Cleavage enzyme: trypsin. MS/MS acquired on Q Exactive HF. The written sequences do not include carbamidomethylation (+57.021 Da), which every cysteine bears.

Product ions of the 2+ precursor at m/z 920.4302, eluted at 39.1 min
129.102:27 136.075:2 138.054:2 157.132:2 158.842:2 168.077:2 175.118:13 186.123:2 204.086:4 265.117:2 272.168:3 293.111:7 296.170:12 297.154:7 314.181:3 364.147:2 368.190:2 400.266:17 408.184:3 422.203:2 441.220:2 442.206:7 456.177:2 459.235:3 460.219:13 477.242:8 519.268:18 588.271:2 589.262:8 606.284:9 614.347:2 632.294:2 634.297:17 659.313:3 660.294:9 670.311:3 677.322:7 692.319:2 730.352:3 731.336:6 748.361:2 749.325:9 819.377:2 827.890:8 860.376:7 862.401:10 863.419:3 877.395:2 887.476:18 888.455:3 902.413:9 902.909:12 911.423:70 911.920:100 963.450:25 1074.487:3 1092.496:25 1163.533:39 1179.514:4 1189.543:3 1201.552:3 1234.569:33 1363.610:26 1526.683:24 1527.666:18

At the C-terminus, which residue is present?
Arginine, R.

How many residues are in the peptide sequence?
16 residues.

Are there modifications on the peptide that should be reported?
No, there is none to report.

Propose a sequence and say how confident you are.
QGKYEAAETLDDCAIR, high, 99%

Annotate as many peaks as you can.
- y1 +R, 175.12
- y4 +CAI, 519.27
- y5 +D, 634.30
- y6 +D, 749.33
- y7 +L, 862.40
- y8 +T, 963.45
- y9 +E, 1092.50
- y10 +A, 1163.53
- y11 +A, 1234.57
- y12 +E, 1363.61
- y13 +Y, 1526.68
- y14 2+ +K, 827.89
- b3 +QGK, 314.18
- b4 +Y, 477.24
- b5 +E, 606.28
- b6 +A, 677.32
- b7 +A, 748.36
- b8 +E, 877.40
- y9-H2O, 1074.49
- y14-NH3 2+, 819.38
- b2-H2O, 168.08
- b3-H2O, 296.17
- b3-NH3, 297.15
- b4-H2O, 459.24
- b4-NH3, 460.22
- b5-H2O, 588.27
- b5-NH3, 589.26
- b6-H2O, 659.31
- b6-NH3, 660.29
- b7-H2O, 730.35
- b7-NH3, 731.34
- b8-NH3, 860.38
- b11-NH3, 1189.54
- parent-H2O 2+, 911.42
- parent-NH3 2+, 911.92
- int. GK, 186.12
- int. YE-CO, 265.12
- int. YE, 293.11
- int. YEA, 364.15
- Y immonium, 136.08

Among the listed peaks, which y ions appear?
y1, y4, y5, y6, y7, y8, y9, y10, y11, y12, y13 and y14.

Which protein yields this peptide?
Kinesin light chain (A0A7M7QF02), residues 480 to 495; the same sequence is also encoded elsewhere (other genes: 12).